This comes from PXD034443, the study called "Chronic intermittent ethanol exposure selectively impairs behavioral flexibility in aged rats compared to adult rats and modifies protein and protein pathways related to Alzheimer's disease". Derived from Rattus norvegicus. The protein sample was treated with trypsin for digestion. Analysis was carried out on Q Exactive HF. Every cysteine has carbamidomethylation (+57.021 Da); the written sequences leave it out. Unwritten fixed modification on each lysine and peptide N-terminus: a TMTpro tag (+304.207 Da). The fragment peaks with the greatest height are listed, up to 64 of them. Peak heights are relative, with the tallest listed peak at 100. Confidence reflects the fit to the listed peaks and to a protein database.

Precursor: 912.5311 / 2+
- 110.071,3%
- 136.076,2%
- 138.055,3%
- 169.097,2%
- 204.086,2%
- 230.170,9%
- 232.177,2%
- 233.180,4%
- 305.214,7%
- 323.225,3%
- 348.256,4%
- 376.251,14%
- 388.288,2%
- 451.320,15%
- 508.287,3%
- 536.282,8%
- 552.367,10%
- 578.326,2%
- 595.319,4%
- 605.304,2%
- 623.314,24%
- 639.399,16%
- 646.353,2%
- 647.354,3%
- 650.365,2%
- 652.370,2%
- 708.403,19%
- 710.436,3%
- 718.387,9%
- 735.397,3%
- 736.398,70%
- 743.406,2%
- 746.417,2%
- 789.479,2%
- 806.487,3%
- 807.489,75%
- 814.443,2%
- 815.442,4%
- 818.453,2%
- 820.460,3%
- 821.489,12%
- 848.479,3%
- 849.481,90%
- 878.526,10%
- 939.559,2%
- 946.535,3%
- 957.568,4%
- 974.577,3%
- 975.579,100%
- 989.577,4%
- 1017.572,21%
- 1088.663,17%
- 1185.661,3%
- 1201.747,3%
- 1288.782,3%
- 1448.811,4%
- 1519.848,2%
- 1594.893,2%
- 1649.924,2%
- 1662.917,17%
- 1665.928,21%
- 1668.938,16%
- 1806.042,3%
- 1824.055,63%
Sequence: ACSLLPAPASTK
Match confidence: 0.99
Other candidates: nothing close
PTMs: only the fixed ones
Theoretical neutral mass: 1823.0472 Da
Error: +0.2 ppm
Bond coverage: 11 of 11
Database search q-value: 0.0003
From protein: Prosaposin (Psap, P10960)
Observed mass: 1823.048 Da
Peaks accounted for:
169.097: int(PA)
305.214: cleaved tag
348.256: a(1)
376.251: b(1)
451.320: y(1)
508.287: a(2)
536.282: b(2)
552.367: y(2)
595.319: a(3)
605.304: b(3)-H2O
623.314: b(3)
639.399: y(3)
708.403: a(4)
710.436: y(4)
718.387: b(4)-H2O
736.398: b(4)
789.479: y(5)-H2O
807.489: y(5)
821.489: a(5)
849.481: b(5)
878.526: y(6)
946.535: b(6)
957.568: y(7)-H2O
975.579: y(7)
989.577: a(7)
1017.572: b(7)
1088.663: y(8)
1185.661: b(9)
1201.747: y(9)
1288.782: y(10)
1448.811: y(11)
1824.055: precursor